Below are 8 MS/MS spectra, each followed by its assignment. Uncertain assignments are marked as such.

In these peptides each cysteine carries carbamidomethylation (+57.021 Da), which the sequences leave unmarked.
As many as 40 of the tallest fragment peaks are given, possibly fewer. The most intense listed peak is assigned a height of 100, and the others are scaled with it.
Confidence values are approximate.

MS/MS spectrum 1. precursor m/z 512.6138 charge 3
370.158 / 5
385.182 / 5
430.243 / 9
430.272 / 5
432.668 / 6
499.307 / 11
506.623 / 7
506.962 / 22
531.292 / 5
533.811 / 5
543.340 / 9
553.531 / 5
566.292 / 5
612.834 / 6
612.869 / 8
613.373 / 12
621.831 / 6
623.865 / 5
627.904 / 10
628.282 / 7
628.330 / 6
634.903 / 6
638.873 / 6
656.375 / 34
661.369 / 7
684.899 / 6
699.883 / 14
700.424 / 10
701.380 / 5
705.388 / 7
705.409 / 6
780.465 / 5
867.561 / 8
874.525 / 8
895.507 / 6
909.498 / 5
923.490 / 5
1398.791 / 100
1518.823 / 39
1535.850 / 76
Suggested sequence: HSSVESPLRLPTGR
Probability correct: 60%
Could also be: anything else [40%]
Precursor neutral mass: 1534.820 Da
Peaks accounted for: 430.24: y4, 656.38: y12++, 699.88: y13++, 1398.79: y13

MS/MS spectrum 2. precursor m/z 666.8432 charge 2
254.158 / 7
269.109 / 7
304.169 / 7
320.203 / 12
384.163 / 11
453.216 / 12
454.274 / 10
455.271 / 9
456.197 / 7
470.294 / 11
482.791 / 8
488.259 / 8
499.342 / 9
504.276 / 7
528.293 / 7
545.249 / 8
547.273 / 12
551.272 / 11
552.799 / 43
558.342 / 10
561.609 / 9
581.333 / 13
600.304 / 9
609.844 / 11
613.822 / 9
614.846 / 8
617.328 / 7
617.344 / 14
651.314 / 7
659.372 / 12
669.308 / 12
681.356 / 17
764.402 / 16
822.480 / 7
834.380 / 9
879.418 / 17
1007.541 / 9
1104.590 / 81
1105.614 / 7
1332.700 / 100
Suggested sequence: DLPKDFPSTNAK
Probability correct: 90%
Elemental formula: C59H93N15O20 | Precursor neutral mass: 1331.672 Da
Peaks accounted for: 454.27: b4, 488.26: int. PKDF, 504.28: y9++, 551.27: b5-H2O, 552.80: y10++, 600.30: y6-NH3, 617.33: y6, 764.40: y7, 879.42: y8, 1007.54: y9, 1104.59: y10, 1332.70: precursor

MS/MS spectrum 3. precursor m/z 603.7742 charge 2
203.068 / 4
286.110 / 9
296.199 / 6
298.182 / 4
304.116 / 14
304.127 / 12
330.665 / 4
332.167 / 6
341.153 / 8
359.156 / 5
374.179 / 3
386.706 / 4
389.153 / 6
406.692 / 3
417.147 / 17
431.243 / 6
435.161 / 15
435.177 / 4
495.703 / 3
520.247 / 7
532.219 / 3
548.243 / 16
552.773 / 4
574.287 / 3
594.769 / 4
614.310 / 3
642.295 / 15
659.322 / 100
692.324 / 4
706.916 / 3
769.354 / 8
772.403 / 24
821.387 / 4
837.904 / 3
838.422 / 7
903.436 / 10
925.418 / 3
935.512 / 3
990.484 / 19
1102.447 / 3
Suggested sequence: SESMIPNGSER
Probability correct: 90%
Elemental formula: C47H79N15O20S | Precursor neutral mass: 1205.534 Da
Peaks accounted for: 286.11: b3-H2O, 304.12: b3, 332.17: int. SMI, 386.71: y7++, 417.15: b4-H2O, 435.16: b4, 520.25: a5, 548.24: b5, 594.77: precursor-H2O++, 642.30: y6-NH3, 659.32: y6, 772.40: y7, 903.44: y8, 990.48: y9

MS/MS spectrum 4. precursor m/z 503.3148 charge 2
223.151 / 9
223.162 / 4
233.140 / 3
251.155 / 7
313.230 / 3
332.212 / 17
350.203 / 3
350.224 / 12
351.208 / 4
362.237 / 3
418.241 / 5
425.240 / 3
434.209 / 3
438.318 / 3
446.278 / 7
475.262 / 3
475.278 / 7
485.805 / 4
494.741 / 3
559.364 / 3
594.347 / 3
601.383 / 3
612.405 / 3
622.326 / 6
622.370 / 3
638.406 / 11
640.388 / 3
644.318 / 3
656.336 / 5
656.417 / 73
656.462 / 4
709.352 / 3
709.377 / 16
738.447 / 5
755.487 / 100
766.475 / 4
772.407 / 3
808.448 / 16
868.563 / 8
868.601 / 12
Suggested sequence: HIVPIGTLR
Probability correct: 99%
Elemental formula: C46H80N14O11 | Precursor neutral mass: 1004.615 Da
Peaks accounted for: 233.14: b2-H2O, 251.16: b2, 332.21: b3-H2O, 350.22: b3, 446.28: y4, 559.36: y5, 638.41: y6-H2O, 656.42: y6, 755.49: y7

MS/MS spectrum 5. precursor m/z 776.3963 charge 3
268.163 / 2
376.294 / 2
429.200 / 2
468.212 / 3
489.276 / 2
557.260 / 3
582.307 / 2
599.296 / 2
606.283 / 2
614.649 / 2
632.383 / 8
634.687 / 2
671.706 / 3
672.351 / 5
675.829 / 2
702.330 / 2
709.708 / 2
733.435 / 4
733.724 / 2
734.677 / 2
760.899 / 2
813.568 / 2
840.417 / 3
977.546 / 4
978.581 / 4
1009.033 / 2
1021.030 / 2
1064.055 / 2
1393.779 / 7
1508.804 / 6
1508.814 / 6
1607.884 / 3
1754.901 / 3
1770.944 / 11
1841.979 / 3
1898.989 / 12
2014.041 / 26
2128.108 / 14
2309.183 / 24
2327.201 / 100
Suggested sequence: EAIDGAYVDKKCPFTGTVSIR
Probability correct: 99%
Elemental formula: C102H163N27O33S | Precursor neutral mass: 2326.167 Da
Peaks accounted for: 429.20: b4, 468.21: b5-H2O, 489.28: y9++, 557.26: b6, 632.38: y6, 675.83: b12++, 702.33: b7-H2O, 709.71: y19+++, 733.44: y7, 977.55: y9, 1064.06: y19++, 1393.78: y12, 1508.80: y13, 1607.88: y14, 1770.94: y15, 1841.98: y16, 1898.99: y17, 2014.04: y18, 2327.20: precursor

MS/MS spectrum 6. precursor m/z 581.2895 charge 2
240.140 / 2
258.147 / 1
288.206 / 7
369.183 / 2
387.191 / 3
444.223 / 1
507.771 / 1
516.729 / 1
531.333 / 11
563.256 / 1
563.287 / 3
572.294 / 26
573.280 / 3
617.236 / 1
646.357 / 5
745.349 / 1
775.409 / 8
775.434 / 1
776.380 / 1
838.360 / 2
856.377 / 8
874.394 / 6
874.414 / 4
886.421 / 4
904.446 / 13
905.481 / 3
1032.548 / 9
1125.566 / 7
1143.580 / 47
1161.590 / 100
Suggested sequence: EKEEDKDLR
Probability correct: 99%
Elemental formula: C47H80N14O20 | Precursor neutral mass: 1160.564 Da
Peaks accounted for: 240.14: b2-H2O, 258.15: b2, 288.21: y2, 369.18: b3-H2O, 387.19: b3, 507.77: y8-H2O++, 531.33: y4, 572.29: precursor-H2O++, 646.36: y5, 775.41: y6, 856.38: b7-H2O, 874.39: b7, 886.42: y7-H2O, 904.45: y7, 1032.55: y8, 1161.59: precursor

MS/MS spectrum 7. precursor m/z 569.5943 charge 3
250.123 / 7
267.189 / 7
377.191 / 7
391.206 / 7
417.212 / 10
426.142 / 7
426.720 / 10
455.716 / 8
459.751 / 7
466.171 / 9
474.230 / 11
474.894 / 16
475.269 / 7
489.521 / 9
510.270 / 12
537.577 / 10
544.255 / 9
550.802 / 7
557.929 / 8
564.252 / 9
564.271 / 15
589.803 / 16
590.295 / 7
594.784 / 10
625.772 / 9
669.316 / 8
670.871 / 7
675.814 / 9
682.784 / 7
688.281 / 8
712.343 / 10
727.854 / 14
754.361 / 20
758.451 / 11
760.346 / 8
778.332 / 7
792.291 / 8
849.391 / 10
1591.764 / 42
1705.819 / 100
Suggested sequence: DHNYGTTCVCRVPK
Probability correct: 90%
Elemental formula: C70H111N23O23S2 | Precursor neutral mass: 1705.761 Da
Peaks accounted for: 466.17: b8-H2O++, 510.27: y8++, 682.78: b11++, 688.28: b6, 727.85: y12++, 758.45: y6, 1591.76: y13

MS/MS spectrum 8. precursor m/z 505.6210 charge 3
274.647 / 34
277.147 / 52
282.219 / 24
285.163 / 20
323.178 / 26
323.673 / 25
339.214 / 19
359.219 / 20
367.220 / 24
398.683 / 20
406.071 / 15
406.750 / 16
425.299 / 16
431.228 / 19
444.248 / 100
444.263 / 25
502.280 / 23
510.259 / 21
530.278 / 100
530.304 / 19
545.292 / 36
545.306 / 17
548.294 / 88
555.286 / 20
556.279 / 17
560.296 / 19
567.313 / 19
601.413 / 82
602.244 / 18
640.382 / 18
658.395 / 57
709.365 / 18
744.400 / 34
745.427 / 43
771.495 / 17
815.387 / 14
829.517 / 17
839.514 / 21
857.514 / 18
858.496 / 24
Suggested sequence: EVRYPVLLTPAEK
Probability correct: 90%
Elemental formula: C70H115N17O20 | Precursor neutral mass: 1513.841 Da
Peaks accounted for: 274.65: b4++, 444.25: y4, 530.28: b4-H2O, 545.29: y5, 744.40: b6

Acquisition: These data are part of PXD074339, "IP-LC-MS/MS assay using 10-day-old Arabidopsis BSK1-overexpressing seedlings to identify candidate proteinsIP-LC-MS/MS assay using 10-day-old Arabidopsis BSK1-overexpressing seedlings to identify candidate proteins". Origin (species): Arabidopsis thaliana. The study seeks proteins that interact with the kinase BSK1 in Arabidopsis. Seedling proteins extracted in sucrose/Tris buffer, anti-GFP magnetic bead immunoprecipitation, DTT reduction, iodoacetamide alkylation, trypsin digestion; Easy-nLC 1200 coupled to timsTOF Pro LC-MS/MS. Experimental condition: material: seedlings; time: 10 days; extract: anti-GFP immunoprecipitation. Protease for the digest: trypsin. Which instrument and fragmentation? timsTOF Pro and CID.